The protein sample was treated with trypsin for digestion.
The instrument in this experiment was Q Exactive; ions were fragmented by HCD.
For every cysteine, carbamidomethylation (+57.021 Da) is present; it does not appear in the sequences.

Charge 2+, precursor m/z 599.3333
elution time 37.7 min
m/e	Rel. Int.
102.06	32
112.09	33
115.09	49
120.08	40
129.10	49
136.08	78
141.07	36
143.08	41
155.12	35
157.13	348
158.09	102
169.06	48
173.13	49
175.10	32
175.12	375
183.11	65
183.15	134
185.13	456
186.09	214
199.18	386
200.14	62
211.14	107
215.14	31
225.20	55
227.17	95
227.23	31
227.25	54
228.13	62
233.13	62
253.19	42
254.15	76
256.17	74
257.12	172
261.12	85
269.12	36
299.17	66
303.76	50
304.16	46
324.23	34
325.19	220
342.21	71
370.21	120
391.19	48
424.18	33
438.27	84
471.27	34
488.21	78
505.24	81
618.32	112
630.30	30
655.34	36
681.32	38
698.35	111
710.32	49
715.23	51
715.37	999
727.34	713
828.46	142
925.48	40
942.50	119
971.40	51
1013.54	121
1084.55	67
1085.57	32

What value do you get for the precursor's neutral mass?
That works out to 1196.652 Da: (m/z − 1.00728) × 2.

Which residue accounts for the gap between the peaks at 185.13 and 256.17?
The gap is 71.04, which matches alanine (A), residue mass 71.04.

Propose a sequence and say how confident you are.
LAANLPLNSER
Confidence in the match: very high, 99%
Close rivals: none

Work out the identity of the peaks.
102.06 imm. E, 112.09 imm. R-NH3, 115.09 int. AA-CO, 143.08 int. AA, 157.13 a2, 158.09 y1-NH3, 175.12 y1, 183.15 int. LP-CO, 185.13 b2, 186.09 int. AN, 200.14 int. NL-CO, 211.14 int. LP, 228.13 int. NL, 256.17 b3, 257.12 int. AAN, 299.17 int. ANL, 304.16 y2, 324.23 int. LPL, 325.19 int. NLP, 342.21 a4, 370.21 b4, 391.19 y3, 438.27 int. NLPL, 488.21 y4-NH3, 505.24 y4, 618.32 y5, 698.35 y6-NH3, 715.37 y6, 828.46 y7, 925.48 y8-NH3, 942.50 y8, 1013.54 y9

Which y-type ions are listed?
y1, y2, y3, y4, y5, y6, y7, y8 and y9.

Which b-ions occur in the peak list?
b2, b3 and b4.

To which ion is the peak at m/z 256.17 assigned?
The peak at m/z 256.17 is b3: the first 3 residues (LAA), charge 1+.

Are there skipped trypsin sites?
The peptide contains none.